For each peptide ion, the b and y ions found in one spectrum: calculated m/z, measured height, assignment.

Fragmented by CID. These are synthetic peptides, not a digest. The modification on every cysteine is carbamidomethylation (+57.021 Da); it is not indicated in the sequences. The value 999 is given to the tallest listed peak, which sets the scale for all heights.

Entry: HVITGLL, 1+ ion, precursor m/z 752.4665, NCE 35
237.135, 60 = b2
350.219, 130 = b3
451.266, 70 = b4
508.288, 200 = b5
516.339, 140 = y5
615.408, 20 = y6
621.372, 999 = b6

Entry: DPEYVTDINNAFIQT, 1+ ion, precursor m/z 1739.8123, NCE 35
604.261, 20 = b5
705.309, 80 = b6
807.400, 50 = y7
820.336, 50 = b7
920.484, 30 = y8
933.420, 170 = b8
1035.510, 10 = y9
1047.463, 60 = b9
1136.558, 60 = y10
1161.506, 60 = b10
1232.543, 390 = b11
1235.627, 20 = y11
1379.611, 599 = b12
1398.690, 40 = y12
1492.695, 999 = b13
1527.733, 20 = y13
1620.754, 559 = b14
1624.785, 20 = y14

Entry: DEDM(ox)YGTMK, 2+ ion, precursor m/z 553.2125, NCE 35
218.615, 10 = y4 2+
245.077, 270 = b2
278.153, 80 = y2
360.104, 100 = b3
373.664, 20 = y6 2+
379.201, 90 = y3
431.178, 110 = y7 2+
436.222, 280 = y4
495.699, 50 = y8 2+
507.139, 140 = b4
599.286, 320 = y5
670.202, 100 = b5
727.224, 50 = b6
746.321, 190 = y6
828.272, 60 = b7
861.348, 999 = y7
959.312, 70 = b8

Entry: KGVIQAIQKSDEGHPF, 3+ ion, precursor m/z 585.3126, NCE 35
263.139, 270 = y2
263.671, 40 = b5 2+
398.276, 30 = b4
457.219, 40 = y4
458.712, 30 = y8 2+
526.335, 40 = b5
527.324, 30 = b10 2+
597.372, 50 = b6
614.801, 20 = y11 2+
649.359, 40 = b12 2+
677.870, 20 = b13 2+
678.831, 40 = y12 2+
701.289, 30 = y6
710.456, 70 = b7
735.373, 60 = y13 2+
746.399, 999 = b14 2+
784.907, 40 = y14 2+
788.321, 110 = y7
794.926, 20 = b15 2+
813.418, 420 = y15 2+
838.515, 80 = b8
916.416, 40 = y8
966.609, 20 = b9
1044.474, 10 = y9

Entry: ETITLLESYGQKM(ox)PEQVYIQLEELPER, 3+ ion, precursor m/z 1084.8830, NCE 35
401.214, 460 = y3
514.298, 270 = y4
558.313, 20 = b5
643.341, 180 = y5
645.340, 20 = y10 2+
671.397, 30 = b6
755.877, 40 = b13 2+
772.384, 310 = y6
800.440, 30 = b7
804.403, 30 = b14 2+
823.425, 10 = y13 2+
868.924, 30 = b15 2+
871.952, 300 = y14 2+
885.468, 280 = y7
887.472, 40 = b8
932.953, 140 = b16 2+
945.469, 110 = y15 2+
982.488, 599 = b17 2+
1009.517, 140 = y16 2+
1013.526, 480 = y8
1050.535, 50 = b9
1064.019, 200 = b18 2+
1073.546, 60 = y17 2+
1102.057, 70 = y18 2+
1107.557, 20 = b10
1120.561, 140 = b19 2+
1126.610, 350 = y9
1183.589, 70 = y19 2+
1184.591, 230 = b20 2+
1227.104, 140 = y20 2+
1235.615, 90 = b11
1241.133, 130 = b21 2+
1289.674, 500 = y10
1291.626, 270 = y21 2+
1305.654, 150 = b22 2+
1348.168, 130 = y22 2+
1363.710, 100 = b12
1370.175, 450 = b23 2+
1388.742, 100 = y11
1404.710, 80 = y23 2+
1426.717, 999 = b24 2+
1455.234, 20 = y24 2+
1475.244, 30 = b25 2+
1510.746, 240 = b13
1511.776, 170 = y25 2+
1516.801, 50 = y12
1539.765, 40 = b26 2+
1736.841, 40 = b15
1742.896, 40 = y14
1864.900, 20 = b16
1963.968, 40 = b17